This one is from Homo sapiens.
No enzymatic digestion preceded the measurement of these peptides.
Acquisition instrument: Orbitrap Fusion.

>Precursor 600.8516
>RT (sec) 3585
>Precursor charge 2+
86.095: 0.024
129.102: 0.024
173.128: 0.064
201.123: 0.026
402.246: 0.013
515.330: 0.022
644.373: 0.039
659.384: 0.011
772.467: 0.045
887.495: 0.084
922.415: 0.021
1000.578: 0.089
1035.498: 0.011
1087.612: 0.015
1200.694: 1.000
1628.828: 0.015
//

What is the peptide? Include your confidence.
1) SILDKEINRL, 98%

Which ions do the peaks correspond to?
ion	m/z
y3	402.246
y4	515.330
y5	644.373
y6	772.467
y7	887.495
y8	1000.578
b2	201.123
a2	173.128
precursor	1200.694
immonium L/I	86.095

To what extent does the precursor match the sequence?
By calculation the m/z is 600.8510, which means an error of +1.0 ppm.

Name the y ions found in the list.
y3, y4, y5, y6, y7 and y8.

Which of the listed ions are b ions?
b2.

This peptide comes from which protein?
Structural maintenance of chromosomes protein 6 (SMC6, Q96SB8), residues 865 to 874.